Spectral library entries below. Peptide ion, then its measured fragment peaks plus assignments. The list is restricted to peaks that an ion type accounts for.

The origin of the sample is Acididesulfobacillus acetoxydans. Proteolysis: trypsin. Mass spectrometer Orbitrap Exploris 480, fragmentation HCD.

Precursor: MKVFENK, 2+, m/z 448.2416
Mz:104.053; rel:2595; label:imm. M
Mz:120.082; rel:2163; label:imm. F
Mz:129.103; rel:10000; label:y1-H2O
Mz:130.087; rel:484; label:y1-NH3
Mz:147.114; rel:886; label:y1
Mz:219.149; rel:278; label:int(VF-CO)
Mz:244.130; rel:421; label:y2-NH3
Mz:247.146; rel:652; label:int(VF)
Mz:260.145; rel:931; label:b2
Mz:261.158; rel:2297; label:y2
Mz:341.198; rel:359; label:b3-H2O
Mz:359.213; rel:1008; label:b3
Mz:372.189; rel:667; label:y3-H2O
Mz:382.721; rel:1306; label:y6++
Mz:390.200; rel:834; label:y3
Mz:439.733; rel:592; label:prec-NH3++
Mz:506.287; rel:302; label:b4
Mz:537.268; rel:2681; label:y4
Mz:619.312; rel:458; label:y5-NH3
Mz:636.337; rel:5107; label:y5
Mz:764.426; rel:1798; label:y6
Match confidence: 99%